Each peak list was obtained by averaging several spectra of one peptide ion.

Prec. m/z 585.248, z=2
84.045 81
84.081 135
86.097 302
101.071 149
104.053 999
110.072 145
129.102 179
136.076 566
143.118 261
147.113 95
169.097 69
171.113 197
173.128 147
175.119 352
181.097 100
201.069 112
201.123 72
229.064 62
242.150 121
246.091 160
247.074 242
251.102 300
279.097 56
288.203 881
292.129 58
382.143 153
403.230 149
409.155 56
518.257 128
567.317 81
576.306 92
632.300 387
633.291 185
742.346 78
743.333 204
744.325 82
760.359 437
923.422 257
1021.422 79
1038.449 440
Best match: MN[+0.9840]YQNDDLR
Conf.: 99%
Chemical formula: C47H72N14O19S | Share of listed intensity explained: 74% | Protein: Phospho-2-dehydro-3-deoxyheptonate aldolase, Phe-sensitive (aroG, P0AB91) | Protein positions: 1-9
Ions assigned:
84.045  Q-NH3 immonium
86.097  L/I immonium
101.071  Q immonium
104.053  M immonium
136.076  Y immonium
175.119  y1
229.064  b2-H2O
247.074  b2
251.102  internal N[+0.9840]Y-CO
279.097  internal N[+0.9840]Y
288.203  y2
292.129  internal YQ
382.143  a3
403.230  y3
518.257  y4
632.300  y5
742.346  y6-H2O
743.333  y6-NH3
744.325  y6-NH3 isotope
760.359  y6
923.422  y7
1021.422  y8-NH3
1038.449  y8

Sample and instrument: organism=Escherichia coli. The technique used to fragment the peptides was HCD.